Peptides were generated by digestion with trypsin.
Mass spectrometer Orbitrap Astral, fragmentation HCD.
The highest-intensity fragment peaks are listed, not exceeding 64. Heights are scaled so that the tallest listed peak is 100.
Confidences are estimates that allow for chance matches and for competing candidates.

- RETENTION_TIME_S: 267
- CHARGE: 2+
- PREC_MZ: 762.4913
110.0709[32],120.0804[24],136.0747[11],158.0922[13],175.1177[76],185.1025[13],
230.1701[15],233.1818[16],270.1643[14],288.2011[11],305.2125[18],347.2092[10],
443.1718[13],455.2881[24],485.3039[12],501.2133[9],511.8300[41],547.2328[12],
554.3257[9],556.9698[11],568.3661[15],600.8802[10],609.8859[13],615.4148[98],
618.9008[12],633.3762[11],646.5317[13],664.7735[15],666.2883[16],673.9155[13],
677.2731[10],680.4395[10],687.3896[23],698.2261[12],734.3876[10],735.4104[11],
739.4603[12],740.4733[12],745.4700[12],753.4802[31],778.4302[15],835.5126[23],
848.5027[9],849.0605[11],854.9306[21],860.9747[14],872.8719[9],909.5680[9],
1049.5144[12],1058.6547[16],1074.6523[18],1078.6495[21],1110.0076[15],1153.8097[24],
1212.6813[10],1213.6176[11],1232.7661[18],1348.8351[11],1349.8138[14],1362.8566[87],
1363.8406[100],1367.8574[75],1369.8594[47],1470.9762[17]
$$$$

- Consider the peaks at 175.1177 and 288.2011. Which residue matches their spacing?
  The distance between the peaks is 113.0834, which fits the residue mass of leucine or isoleucine (L/I), 113.0841.

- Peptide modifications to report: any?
  Yep: a TMTpro tag on the N-terminus and a TMTpro tag on K1.

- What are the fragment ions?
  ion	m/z
y1 +R	175.1177
y2 +I	288.2011
y5 +IIT	615.4148
b4++	511.8300
b5++ +I	568.3661
y1-NH3	158.0922
y4-NH3	485.3039
b6-H2O++	609.8859
parent-H2O++	753.4802
intact tag	305.2125

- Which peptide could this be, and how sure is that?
  1) (tmtpro)-K(tmtpro)GDIITIR, probability 99%

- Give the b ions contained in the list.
  b4 and b5.

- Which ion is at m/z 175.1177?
  At m/z 175.1177: y1, corresponding to the last residue (R), charge 1+.

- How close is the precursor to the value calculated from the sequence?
  Against the calculated m/z of 762.4919, the error is -0.8 ppm.